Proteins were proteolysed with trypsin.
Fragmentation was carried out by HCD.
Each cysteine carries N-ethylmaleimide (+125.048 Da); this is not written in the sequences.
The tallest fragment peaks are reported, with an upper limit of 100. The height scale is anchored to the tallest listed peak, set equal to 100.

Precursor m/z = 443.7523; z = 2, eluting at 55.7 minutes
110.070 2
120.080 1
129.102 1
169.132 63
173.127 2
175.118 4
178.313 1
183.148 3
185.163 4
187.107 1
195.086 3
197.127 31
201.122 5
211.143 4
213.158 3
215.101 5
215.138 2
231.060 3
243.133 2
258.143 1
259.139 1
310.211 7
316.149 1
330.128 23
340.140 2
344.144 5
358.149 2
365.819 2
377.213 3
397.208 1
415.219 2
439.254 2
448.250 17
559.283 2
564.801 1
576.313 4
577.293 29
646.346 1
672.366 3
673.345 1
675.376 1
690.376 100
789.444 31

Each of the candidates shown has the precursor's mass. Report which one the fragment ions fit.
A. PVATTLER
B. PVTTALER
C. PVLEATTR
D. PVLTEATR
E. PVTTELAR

Chosen: C (PVLEATTR). Ion types: b and y; matched: 4 for A, 4 for B, 9 for C, 6 for D and 4 for E.

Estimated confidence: 99%
Assigned peaks: a2 = 169.132, y1 = 175.118, int VL-CO = 185.163, b2 = 197.127, int VL = 213.158, int LE-CO = 215.138, int LE = 243.133, y2-NH3 = 259.139, b3 = 310.211, y3 = 377.213, int LEAT = 415.219, b4 = 439.254, y4 = 448.250, y5-H2O = 559.283, y5 = 577.293, y6-H2O = 672.366, y6-NH3 = 673.345, y6 = 690.376, y7 = 789.444